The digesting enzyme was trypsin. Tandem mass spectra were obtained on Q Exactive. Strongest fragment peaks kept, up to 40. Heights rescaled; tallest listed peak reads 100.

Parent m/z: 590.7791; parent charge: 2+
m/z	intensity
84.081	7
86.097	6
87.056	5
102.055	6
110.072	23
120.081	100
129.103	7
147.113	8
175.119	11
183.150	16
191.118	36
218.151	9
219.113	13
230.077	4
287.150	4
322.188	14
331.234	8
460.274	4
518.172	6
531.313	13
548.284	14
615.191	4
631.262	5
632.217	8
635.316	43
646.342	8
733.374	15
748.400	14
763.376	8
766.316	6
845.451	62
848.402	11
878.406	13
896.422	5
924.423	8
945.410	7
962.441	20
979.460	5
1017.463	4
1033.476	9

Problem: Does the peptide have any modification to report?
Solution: No modifications to list.

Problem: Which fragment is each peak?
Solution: y1 = 147.11, y2 = 218.15, y3 = 331.23, y4 = 460.27, y5 = 531.31, y6 = 646.34, y7 = 733.37, y8 = 848.40, y9 = 962.44, y10 = 1033.48, b2 = 219.11, y1-H2O = 129.10, a2 = 191.12, int(ND) = 230.08, K-NH3 immonium = 84.08, L/I immonium = 86.10, N immonium = 87.06, E immonium = 102.06, F immonium = 120.08

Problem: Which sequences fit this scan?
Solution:
#1 FANDSDAEIAK (secure, 99%)
Further peaks fit a co-eluting peptide: SGENKDVGHPISPEFR (3+, m/z 590.29): y1 = 175.12, y2 = 322.19, y4 = 548.28, y5 = 635.32, y6 = 748.40, y7 = 845.45, b9 = 924.42